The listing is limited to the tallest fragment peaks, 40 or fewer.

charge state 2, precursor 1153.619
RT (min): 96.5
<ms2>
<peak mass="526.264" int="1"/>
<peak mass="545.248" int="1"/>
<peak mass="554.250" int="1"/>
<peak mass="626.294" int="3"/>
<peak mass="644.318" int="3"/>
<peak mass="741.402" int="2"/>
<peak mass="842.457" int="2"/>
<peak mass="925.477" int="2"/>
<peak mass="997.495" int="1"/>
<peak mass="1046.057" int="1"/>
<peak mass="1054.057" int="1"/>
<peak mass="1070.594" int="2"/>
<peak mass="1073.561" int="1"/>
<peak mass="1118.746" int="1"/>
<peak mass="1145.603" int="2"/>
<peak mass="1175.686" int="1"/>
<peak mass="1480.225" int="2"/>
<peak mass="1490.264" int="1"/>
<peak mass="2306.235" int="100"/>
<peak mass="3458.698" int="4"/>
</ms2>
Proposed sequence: TVQDTVVVVGANVVSLVHEANR
Certainty: 0.60
Neutral mass: 2305.223 Da
Peak identities: 545.25 [b5]; 626.29 [y5]; 644.32 [b6]; 842.46 [b8]; 925.48 [y8]; 2306.24 [precursor]

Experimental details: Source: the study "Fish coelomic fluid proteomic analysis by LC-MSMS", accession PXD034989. Digestion of the proteins employed trypsin. Which instrument? timsTOF Pro.